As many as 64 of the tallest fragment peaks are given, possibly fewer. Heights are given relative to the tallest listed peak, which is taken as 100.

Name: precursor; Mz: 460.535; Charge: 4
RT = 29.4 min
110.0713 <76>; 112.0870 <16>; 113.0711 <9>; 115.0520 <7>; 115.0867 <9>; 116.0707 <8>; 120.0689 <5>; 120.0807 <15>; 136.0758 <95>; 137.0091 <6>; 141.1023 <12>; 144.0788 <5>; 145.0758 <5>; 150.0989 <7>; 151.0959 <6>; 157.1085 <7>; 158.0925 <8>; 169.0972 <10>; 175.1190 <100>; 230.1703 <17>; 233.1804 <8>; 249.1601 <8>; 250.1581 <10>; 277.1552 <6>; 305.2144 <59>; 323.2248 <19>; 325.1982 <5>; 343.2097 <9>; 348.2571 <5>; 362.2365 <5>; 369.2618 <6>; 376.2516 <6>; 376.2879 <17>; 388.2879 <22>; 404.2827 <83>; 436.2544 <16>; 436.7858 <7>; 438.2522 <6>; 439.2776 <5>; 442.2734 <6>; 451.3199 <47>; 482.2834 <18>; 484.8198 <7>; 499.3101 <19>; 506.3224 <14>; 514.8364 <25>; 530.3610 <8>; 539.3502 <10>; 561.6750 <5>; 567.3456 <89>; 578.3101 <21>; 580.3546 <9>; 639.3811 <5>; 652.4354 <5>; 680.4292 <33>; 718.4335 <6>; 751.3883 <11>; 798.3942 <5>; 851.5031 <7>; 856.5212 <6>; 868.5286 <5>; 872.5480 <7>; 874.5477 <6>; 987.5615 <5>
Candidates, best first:
#1 [+304.2071]-VYIMPK[+304.2071]PARR	0.99
Formula: C72[13C]14H145N19[15N]4O18S | Monoisotopic mass: 1838.1210 Da | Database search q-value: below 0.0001 | Protein: Integrator complex subunit 4 (INTS4, Q96HW7) | Residues: 954-963 | Protein's organism: Homo sapiens | Neutral mass: 1838.111 Da
Fragment annotation:
Imm-R-NH3	112.0870
Imm-Y	136.0758
internal-PA-CO	141.1023
y1-H2O	157.1085
y1-NH3	158.0925
internal-PA	169.0972
y1	175.1190
internal-YI-CO	249.1601
y4 2+	250.1581
internal-YI	277.1552
cleaved tag	305.2144
internal-PAR	325.1982
a1	376.2879
b1	404.2827
y4-NH3	482.2834
y4	499.3101
y6-NH3 2+	506.3224
y6 2+	514.8364
internal-PK[+304.2071]	530.3610
a2	539.3502
b2	567.3456
y7 2+	580.3546
a3	652.4354
b3	680.4292
y9 2+	718.4335

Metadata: Organism of origin: Homo sapiens. Experimental condition: strain: LNCaP; material: nuclear lysate. The proteins were cleaved with trypsin. Spectra from Orbitrap Exploris 480, fragmentation method HCD.